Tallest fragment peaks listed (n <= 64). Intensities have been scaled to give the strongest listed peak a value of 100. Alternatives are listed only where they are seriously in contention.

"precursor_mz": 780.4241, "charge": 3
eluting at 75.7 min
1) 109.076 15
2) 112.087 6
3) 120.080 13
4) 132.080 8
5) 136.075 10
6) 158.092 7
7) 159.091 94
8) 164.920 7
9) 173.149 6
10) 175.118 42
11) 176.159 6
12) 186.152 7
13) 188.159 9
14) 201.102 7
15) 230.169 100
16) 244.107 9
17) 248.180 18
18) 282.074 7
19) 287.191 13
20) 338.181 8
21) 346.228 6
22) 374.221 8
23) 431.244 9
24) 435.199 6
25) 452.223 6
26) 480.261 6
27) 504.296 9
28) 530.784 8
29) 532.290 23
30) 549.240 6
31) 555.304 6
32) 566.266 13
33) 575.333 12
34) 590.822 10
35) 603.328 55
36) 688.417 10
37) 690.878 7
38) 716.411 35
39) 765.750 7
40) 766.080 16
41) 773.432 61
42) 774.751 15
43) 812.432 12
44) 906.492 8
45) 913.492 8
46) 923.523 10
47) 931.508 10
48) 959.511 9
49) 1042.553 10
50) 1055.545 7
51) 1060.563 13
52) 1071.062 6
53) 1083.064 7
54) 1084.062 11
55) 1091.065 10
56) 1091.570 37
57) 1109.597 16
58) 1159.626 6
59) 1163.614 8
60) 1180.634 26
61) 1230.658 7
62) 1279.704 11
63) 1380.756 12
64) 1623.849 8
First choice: (tmt)-GSGTALGWTVAWK(tmt)NNYR, 99%
PTMs: a TMT 6/10/11-plex tag on the N-terminus and a TMT 6/10/11-plex tag on K13
Chemical formula: C101[13C]8H165N27[15N]2O28
Monoisotopic mass: 2338.2588 Da
Species: Streptomyces avidinii
Neutral mass: 2338.250 Da
Termini: one end was not made by the enzyme
Residues the ladder does not order: none
Ion assignments:
1) 109.076 15 "unknown"
2) 112.087 6 "immonium R-17"
3) 120.080 13 "unknown"
4) 132.080 8 "unknown"
5) 136.075 10 "immonium Y"
6) 158.092 7 "y1-17"
7) 159.091 94 "immonium W"
8) 164.920 7 "unknown"
9) 173.149 6 "unknown"
10) 175.118 42 "y1"
11) 176.159 6 "unknown"
12) 186.152 7 "unknown"
13) 188.159 9 "unknown"
14) 201.102 7 "unknown"
15) 230.169 100 "intact tag"
16) 244.107 9 "internal GW"
17) 248.180 18 "unknown"
18) 282.074 7 "unknown"
19) 287.191 13 "b1"
20) 338.181 8 "y2"
21) 346.228 6 "a2"
22) 374.221 8 "b2"
23) 431.244 9 "b3"
24) 435.199 6 "y3-17"
25) 452.223 6 "y3"
26) 480.261 6 "unknown"
27) 504.296 9 "a4"
28) 530.784 8 "unknown"
29) 532.290 23 "b4"
30) 549.240 6 "y4-17"
31) 555.304 6 "y6^2"
32) 566.266 13 "y4"
33) 575.333 12 "a5"
34) 590.822 10 "y7^2"
35) 603.328 55 "b5"
36) 688.417 10 "a6"
37) 690.878 7 "y9^2"
38) 716.411 35 "b6"
39) 765.750 7 "unknown"
40) 766.080 16 "unknown"
41) 773.432 61 "b7"
42) 774.751 15 "parent-17^3"
43) 812.432 12 "y11^2"
44) 906.492 8 "y5-17"
45) 913.492 8 "unknown"
46) 923.523 10 "y5"
47) 931.508 10 "unknown"
48) 959.511 9 "b8"
49) 1042.553 10 "b9-18"
50) 1055.545 7 "unknown"
51) 1060.563 13 "b9"
52) 1071.062 6 "unknown"
53) 1083.064 7 "unknown"
54) 1084.062 11 "unknown"
55) 1091.065 10 "unknown"
56) 1091.570 37 "unknown"
57) 1109.597 16 "y6"
58) 1159.626 6 "b10"
59) 1163.614 8 "y7-17"
60) 1180.634 26 "y7"
61) 1230.658 7 "b11"
62) 1279.704 11 "y8"
63) 1380.756 12 "y9"
64) 1623.849 8 "y11"

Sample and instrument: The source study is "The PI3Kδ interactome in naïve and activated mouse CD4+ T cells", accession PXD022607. The sample is from Mus musculus. Experimental condition: material: CD4+ T cell blasts; extract: streptavidin affinity purification; mixed: p110δ-AviTag vs control pull-down, unstimulated vs TCR-stimulated. Proteins were subjected to digestion with trypsin. Peptides were fragmented with HCD and the spectra were recorded on Q Exactive Plus.